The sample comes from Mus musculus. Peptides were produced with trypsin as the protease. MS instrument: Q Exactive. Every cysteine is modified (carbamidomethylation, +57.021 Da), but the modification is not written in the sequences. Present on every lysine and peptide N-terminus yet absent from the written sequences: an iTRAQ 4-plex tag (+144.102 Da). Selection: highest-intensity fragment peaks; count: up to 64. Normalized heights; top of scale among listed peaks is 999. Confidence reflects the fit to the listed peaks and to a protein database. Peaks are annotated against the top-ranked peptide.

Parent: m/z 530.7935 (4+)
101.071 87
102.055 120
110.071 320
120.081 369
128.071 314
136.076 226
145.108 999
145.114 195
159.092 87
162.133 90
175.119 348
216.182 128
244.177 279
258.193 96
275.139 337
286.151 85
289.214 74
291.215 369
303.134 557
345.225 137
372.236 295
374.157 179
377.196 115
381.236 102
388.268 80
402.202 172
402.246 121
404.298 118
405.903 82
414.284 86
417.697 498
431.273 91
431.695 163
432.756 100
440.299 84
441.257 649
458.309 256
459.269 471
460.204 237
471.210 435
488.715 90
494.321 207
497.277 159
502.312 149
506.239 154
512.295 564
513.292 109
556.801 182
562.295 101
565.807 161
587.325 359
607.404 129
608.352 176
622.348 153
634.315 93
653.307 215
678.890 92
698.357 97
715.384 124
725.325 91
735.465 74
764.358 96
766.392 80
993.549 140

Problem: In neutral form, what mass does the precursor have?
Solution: Neutral mass = 4 × (m/z − 1.00728) = 2119.145 Da.

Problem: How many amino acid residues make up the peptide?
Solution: It has 17 residues.

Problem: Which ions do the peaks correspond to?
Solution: 145.11 whole tag, 512.30 y4-H2O, 587.33 y5, 175.12 y1, 110.07 imm. H, 494.32 b3, 497.28 b7++, 993.55 b7, 607.40 b4, 715.38 y6, 402.25 y3, 102.06 imm. E, 381.24 b2, 432.76 b6++, 698.36 y6-NH3, 101.07 imm. Q, 286.15 y2-NH3, 735.47 b5

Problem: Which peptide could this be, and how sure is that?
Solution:
  HVLLQEEVAELQGQVQR (prob. 98%)

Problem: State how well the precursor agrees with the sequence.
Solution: Theory gives m/z 530.7950; the error is then -2.8 ppm.

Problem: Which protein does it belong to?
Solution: Protein GOLM2 (Golm2, Q6P2L7), residues 39 to 55.